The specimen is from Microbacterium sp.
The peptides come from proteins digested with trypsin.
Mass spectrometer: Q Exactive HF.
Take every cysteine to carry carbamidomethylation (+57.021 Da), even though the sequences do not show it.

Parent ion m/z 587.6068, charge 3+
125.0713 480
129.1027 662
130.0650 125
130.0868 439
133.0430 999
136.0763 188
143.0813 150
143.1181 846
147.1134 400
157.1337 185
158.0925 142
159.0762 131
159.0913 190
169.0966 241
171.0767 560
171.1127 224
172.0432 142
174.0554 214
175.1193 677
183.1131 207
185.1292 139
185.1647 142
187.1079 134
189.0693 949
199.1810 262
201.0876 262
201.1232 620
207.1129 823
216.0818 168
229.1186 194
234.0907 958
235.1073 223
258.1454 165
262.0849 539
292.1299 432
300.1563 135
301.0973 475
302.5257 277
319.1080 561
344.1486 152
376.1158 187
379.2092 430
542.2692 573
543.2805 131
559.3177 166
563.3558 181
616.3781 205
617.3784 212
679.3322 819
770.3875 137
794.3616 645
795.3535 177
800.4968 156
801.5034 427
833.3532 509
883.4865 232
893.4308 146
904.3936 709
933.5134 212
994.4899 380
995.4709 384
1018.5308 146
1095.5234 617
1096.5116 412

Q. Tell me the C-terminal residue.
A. Arginine (R)

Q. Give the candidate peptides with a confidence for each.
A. CTGLSFTTVDHYFGR (almost certain)

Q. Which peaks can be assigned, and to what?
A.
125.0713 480 unassigned
129.1027 662 unassigned
130.0650 125 unassigned
130.0868 439 unassigned
133.0430 999 a1
136.0763 188 Imm-Y
143.0813 150 unassigned
143.1181 846 unassigned
147.1134 400 unassigned
157.1337 185 unassigned
158.0925 142 y1-NH3
159.0762 131 unassigned
159.0913 190 unassigned
169.0966 241 unassigned
171.0767 560 unassigned
171.1127 224 unassigned
172.0432 142 unassigned
174.0554 214 unassigned
175.1193 677 y1
183.1131 207 unassigned
185.1292 139 unassigned
185.1647 142 unassigned
187.1079 134 unassigned
189.0693 949 unassigned
199.1810 262 unassigned
201.0876 262 unassigned
201.1232 620 unassigned
207.1129 823 unassigned
216.0818 168 unassigned
229.1186 194 unassigned
234.0907 958 a2
235.1073 223 unassigned
258.1454 165 int(GLS)
262.0849 539 b2
292.1299 432 unassigned
300.1563 135 unassigned
301.0973 475 b3-H2O
302.5257 277 unassigned
319.1080 561 b3
344.1486 152 unassigned
376.1158 187 unassigned
379.2092 430 y3
542.2692 573 y4
543.2805 131 unassigned
559.3177 166 unassigned
563.3558 181 unassigned
616.3781 205 unassigned
617.3784 212 unassigned
679.3322 819 y5
770.3875 137 unassigned
794.3616 645 y6
795.3535 177 unassigned
800.4968 156 unassigned
801.5034 427 unassigned
833.3532 509 unassigned
883.4865 232 unassigned
893.4308 146 y7
904.3936 709 unassigned
933.5134 212 unassigned
994.4899 380 unassigned
995.4709 384 unassigned
1018.5308 146 unassigned
1095.5234 617 y9
1096.5116 412 unassigned

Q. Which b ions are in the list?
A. b2 and b3.

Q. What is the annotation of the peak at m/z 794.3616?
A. The ion y6 accounts for m/z 794.3616: the last 6 residues (DHYFGR), charge 1+.